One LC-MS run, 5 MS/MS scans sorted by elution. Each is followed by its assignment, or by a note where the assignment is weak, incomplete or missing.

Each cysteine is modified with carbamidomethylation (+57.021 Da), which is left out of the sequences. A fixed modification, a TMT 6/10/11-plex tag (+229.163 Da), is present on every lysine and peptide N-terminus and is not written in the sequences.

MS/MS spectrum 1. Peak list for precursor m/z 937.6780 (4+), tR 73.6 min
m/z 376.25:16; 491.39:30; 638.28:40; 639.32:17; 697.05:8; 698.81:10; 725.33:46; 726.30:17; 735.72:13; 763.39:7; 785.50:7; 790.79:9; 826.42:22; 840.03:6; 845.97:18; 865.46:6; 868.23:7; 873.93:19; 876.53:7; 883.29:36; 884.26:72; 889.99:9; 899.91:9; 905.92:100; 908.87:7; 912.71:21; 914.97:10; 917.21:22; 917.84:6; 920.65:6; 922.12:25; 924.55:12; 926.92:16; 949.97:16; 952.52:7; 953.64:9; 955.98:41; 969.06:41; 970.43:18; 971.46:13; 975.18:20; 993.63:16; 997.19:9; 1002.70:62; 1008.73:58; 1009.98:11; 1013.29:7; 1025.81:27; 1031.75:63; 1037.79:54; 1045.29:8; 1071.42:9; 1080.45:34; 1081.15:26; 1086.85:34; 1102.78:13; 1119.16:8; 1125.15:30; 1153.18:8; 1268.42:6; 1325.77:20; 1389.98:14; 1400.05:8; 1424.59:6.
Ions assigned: 376.25 y1, 491.39 y2, 638.28 y3, 725.33 y4, 826.42 y5, 883.29 y6, 970.43 y7, 785.50 b5, 698.81 b9++, 876.53 b12++, 697.05 b15+++, 1102.78 b16++, 1153.18 b17++, 845.97 b19+++, 1325.77 b20++, 884.26 b20+++, 1389.98 b21++, 926.92 b21+++, 955.98 b22+++, 1037.79 b25+++, 1086.85 b26+++, 865.46 y6-H2O, 952.52 y7-H2O, 1080.45 y8-H2O or b26-H2O+++, 639.32 y3 isotope, 726.30 y4 isotope, 971.46 y7 isotope
Ranked matches:
1. M[Oxidation]TVAHMW[Dioxidation]FDNQIHEADTTEDQSGTSFDK - uncertain
2. MTVAHM[Oxidation]W[Dioxidation]FDNQIHEADTTEDQSGTSFDK - outside chance
3. M[Oxidation]TVAHM[Dioxidation]WFDNQIHEADTTEDQSGTSFDK - outside chance
4. MTVAH[Oxidation]MW[Dioxidation]FDNQIHEADTTEDQSGTSFDK - outside chance
The fragments leave the site open.

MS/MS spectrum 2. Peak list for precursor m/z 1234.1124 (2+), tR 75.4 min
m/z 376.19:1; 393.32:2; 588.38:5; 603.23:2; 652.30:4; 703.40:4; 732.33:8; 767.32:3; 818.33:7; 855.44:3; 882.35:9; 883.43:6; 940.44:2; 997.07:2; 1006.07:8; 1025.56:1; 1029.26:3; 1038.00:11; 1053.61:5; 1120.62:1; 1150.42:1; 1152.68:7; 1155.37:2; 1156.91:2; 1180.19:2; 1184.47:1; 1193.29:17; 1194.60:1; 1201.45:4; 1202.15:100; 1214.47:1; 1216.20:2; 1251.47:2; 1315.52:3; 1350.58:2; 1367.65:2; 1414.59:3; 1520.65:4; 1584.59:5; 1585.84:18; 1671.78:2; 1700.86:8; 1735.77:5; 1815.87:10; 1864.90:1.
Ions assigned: 376.19 y1, 652.30 y3, 767.32 y4, 882.35 y5, 1214.47 y7, 1315.52 y8, 1735.77 y12, 1038.00 y15++, 393.32 b1, 732.33 b4, 1152.68 b8, 1367.65 b10, 1585.84 b11, 1700.86 b12, 1815.87 b13, 883.43 y5 isotope
Ranked matches:
1. YPIEHGIITNW[Dioxidation]DDM[Oxidation]EK - probable
Modified residues: dioxidation on W11 and oxidation on M14
Elemental formula: C104[13C]8H169N23[15N]2O35S
Monoisotopic mass: 2466.2143 Da

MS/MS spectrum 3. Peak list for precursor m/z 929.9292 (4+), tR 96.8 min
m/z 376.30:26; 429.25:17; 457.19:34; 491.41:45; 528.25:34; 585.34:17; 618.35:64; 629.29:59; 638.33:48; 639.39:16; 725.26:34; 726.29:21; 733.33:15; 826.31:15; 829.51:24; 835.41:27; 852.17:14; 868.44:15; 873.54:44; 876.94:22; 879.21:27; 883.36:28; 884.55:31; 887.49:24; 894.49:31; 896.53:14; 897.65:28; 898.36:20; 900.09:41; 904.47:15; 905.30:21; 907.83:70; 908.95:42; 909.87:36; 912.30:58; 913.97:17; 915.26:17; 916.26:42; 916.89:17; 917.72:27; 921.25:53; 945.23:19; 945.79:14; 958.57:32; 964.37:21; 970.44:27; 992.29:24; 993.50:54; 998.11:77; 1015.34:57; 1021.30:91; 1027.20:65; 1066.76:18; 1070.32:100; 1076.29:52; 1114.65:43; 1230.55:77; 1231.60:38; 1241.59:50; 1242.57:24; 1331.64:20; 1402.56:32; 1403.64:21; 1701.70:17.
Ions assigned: 376.30 y1, 491.41 y2, 638.33 y3, 725.26 y4, 826.31 y5, 883.36 y6, 970.44 y7, 993.50 b14++, 873.54 b20+++, 945.23 b22+++, 964.37 b23+++, 898.36 b6-H2O, 1701.70 b12-H2O, 916.26 b6 or b21+++, 639.39 y3 isotope
Ranked matches:
1. M[Oxidation]TVAHMWFDNQIHEADTTEDQSGTSFDK with an M+1 precursor - favoured

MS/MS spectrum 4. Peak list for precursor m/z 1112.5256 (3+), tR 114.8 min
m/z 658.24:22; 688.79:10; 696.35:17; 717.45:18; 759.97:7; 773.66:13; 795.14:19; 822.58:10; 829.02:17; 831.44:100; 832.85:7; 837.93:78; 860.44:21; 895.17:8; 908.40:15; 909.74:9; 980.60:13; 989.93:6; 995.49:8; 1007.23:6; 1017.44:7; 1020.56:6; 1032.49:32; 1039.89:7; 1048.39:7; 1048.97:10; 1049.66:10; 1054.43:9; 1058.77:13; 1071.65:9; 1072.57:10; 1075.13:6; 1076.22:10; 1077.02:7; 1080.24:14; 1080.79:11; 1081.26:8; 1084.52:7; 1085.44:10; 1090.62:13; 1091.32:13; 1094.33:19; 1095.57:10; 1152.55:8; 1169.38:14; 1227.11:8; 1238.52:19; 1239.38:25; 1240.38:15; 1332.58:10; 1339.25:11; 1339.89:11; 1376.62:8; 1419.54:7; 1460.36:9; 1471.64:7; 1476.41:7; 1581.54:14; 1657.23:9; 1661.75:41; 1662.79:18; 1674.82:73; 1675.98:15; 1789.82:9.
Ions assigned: 658.24 y5, 860.44 y7, 1032.49 y9, 1169.38 y10, 1332.58 y11, 1419.54 y12, 1476.41 y13, 1674.82 y15, 837.93 y15++, 1789.82 y16, 895.17 y16++, 980.60 y18++, 1048.97 y19++, 696.35 b3, 908.40 b5, 995.49 b6, 1239.38 b8, 1376.62 b9, 688.79 b9++, 717.45 b10++, 1661.75 b12, 831.44 b12++, 1238.52 b20++, 1339.89 b22++, 1460.36 b24++, 1581.54 b26++, 829.02 y15-H2O++, 1039.89 y19-H2O++, 1075.13 b17-H2O++, 1240.38 b8 isotope, 1662.79 b12 isotope, 1675.98 y15 isotope
Ranked matches:
1. FW[Trp->Kynurenin]EVISDEHGIDPTGSYHGDSDLQLER - probable
Modified residues: oxidation to kynurenine on W2
Elemental formula: C143[13C]4H216N37[15N]O51
Monoisotopic mass: 3334.5581 Da

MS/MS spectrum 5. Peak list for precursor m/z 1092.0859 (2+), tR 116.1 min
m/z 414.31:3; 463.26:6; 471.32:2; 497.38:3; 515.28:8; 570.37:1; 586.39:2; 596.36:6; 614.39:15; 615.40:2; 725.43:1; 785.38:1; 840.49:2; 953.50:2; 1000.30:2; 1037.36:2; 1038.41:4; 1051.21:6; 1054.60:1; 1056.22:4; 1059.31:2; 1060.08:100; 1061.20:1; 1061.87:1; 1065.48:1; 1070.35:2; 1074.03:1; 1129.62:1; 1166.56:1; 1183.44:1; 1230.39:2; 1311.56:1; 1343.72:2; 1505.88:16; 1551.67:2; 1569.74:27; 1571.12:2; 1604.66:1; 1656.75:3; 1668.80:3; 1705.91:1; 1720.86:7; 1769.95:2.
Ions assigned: 463.26 y2, 725.43 y4, 1569.74 y11, 1668.80 y12, 1769.95 y13, 414.31 b2, 515.28 b3, 614.39 b4, 840.49 b6, 1054.60 b8, 1720.86 b13, 497.38 b3-H2O, 596.36 b4-H2O, 615.40 b4 isotope
Ranked matches:
1. ALTVPELTQ[Deamidated]QM[Oxidation]FDSK - secure
Modified residues: deamidation on Q9 and oxidation on M11
Elemental formula: C91[13C]8H161N19[15N]2O31S
Monoisotopic mass: 2182.1597 Da

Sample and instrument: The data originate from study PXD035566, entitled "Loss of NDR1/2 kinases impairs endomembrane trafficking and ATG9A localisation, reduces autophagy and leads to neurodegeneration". The sample was prepared from Mus musculus. Experimental condition: strain: C57BL/6J background; material: hippocampus; time: postnatal day 20; extract: total proteome (phospho-enrichment flow-through), high-pH reversed-phase fraction; tmt mix: 5 control and 5 Ndr1/2 double knockout hippocampi; fraction: high-pH fraction 4. The protease here was trypsin. Mass spectrometer: Orbitrap Eclipse. Fragmentation method: CID. Expect fragment mass errors of up to 0.5 m/z.